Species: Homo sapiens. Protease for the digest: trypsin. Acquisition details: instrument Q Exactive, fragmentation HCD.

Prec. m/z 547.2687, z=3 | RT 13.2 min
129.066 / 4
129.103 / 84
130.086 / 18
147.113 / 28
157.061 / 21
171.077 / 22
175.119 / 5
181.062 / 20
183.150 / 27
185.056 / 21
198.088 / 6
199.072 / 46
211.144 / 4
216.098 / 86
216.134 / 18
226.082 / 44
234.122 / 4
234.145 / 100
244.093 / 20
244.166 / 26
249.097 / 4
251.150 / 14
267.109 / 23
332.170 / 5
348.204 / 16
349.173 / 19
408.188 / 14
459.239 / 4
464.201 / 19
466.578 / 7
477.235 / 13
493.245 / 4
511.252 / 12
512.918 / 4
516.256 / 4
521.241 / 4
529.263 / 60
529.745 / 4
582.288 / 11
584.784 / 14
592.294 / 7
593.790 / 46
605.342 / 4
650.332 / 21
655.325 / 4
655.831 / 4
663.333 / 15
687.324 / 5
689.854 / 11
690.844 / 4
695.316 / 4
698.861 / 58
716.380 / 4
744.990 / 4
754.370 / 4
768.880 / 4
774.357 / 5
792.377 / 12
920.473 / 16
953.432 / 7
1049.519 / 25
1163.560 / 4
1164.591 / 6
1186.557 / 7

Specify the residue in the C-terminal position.
K = lysine.

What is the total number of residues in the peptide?
Peptide length = 14 residues.

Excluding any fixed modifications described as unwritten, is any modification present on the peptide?
Negative.

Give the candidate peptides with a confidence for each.
NEPLHEKEAKDDSK
How sure: 99%
Next best: none found

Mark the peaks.
y1-H2O	129.103
y1-NH3	130.086
y1	147.113
int PL-CO	183.150
int PL	211.144
a2	216.098
y2-H2O	216.134
b2-H2O	226.082
y2	234.145
b2	244.093
int HE-H2O	249.097
int LH	251.150
int HE	267.109
y6++	332.170
int PLH	348.204
y3	349.173
y4	464.201
y9-H2O++	516.256
y10-H2O++	584.784
y5	592.294
y10++	593.790
int PLHEK	605.342
y11++	650.332
y6	663.333
y12-H2O++	689.854
b12-NH3++	695.316
y12++	698.861
y13-H2O++	754.370
y7-H2O	774.357
y7	792.377
y8	920.473
y9	1049.519